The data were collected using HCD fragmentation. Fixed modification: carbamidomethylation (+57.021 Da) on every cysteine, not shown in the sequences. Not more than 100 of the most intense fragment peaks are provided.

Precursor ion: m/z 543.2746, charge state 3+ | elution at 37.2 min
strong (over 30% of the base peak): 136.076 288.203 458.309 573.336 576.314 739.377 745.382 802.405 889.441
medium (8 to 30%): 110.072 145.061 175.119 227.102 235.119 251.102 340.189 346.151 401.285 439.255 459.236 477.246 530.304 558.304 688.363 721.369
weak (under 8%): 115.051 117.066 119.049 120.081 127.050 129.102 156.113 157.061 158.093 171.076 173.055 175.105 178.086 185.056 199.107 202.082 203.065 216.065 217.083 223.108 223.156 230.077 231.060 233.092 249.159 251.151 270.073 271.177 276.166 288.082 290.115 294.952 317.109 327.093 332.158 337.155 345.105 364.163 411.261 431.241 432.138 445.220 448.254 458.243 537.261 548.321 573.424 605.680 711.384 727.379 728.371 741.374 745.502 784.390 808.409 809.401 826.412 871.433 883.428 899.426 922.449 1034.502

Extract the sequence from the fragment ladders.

Precursor at m/z 543.2746 and 3+, hence neutral mass 1626.802 Da.

y ladder as read from the C-terminus, with water plus a proton (19.018) as the base:
y1 175.119: +156.101 = R
y2 288.203: +113.084 = L/I
y3 401.285: +113.082 = L/I
y4 458.309: +57.024 = G
y5 573.336: +115.027 = D
y6 688.363: +115.027 = D
y7 745.382: +57.019 = G
y8 802.405: +57.023 = G
y9 889.441: +87.036 = S
Interval from the last y ion to the full peptide (MH+): 738.37 = a gap (residues unknown)

Start at 1.007 (a proton) and follow the b series from the N-terminus:
b2 235.119: +234.112 = a gap that may be A + Y, or F + S, or H + P (this step gives no order)
b3 364.163: +129.044 = E
b4 477.246: +113.083 = L/I
b5 576.314: +99.068 = V
b6 739.377: +163.063 = Y
b7 826.412: +87.035 = S
b8 883.428: +57.016 = G

These singly charged ions give only part of the sequence: [234.112 Da]ELVYSGGDDGLLR. Leu and Ile weigh the same, so both are written L.

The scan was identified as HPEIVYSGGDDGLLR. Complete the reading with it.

- HP: calculated 234.112, observed 234.112
Calculated mass 1626.800 Da; observed 1626.802 Da.

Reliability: firm, 99%
Annotation:
136.08 → immonium Y
576.31 → b5
458.31 → y4
802.41 → y8
573.34 → y5
745.38 → y7
288.20 → y2
739.38 → b6
889.44 → y9
558.30 → b5-H2O
235.12 → b2
175.12 → y1
477.25 → b4
688.36 → y6
346.15 → b3-H2O
110.07 → immonium H
145.06 → int SG
340.19 → int PEI
251.10 → int YS
401.29 → y3
459.24 → b4-H2O
721.37 → b6-H2O
227.10 → int PE
439.26 → int PEIV
548.32 → a5
317.11 → int SGGD
233.09 → int YS-H2O
223.11 → int YS-CO
230.08 → int GGD
826.41 → b7
711.38 → a6
345.11 → int GGDD
173.06 → int GD
871.43 → y9-H2O
202.08 → int SGG
364.16 → b3
115.05 → int GG
127.05 → int SG-H2O
117.07 → int SG-CO
288.08 → int GDD
231.06 → int DD
922.45 → b9-H2O
784.39 → y8-H2O
158.09 → y1-NH3
883.43 → b8
727.38 → y7-H2O
445.22 → y9++
203.07 → int DD-CO
271.18 → y2-NH3
199.11 → int PE-CO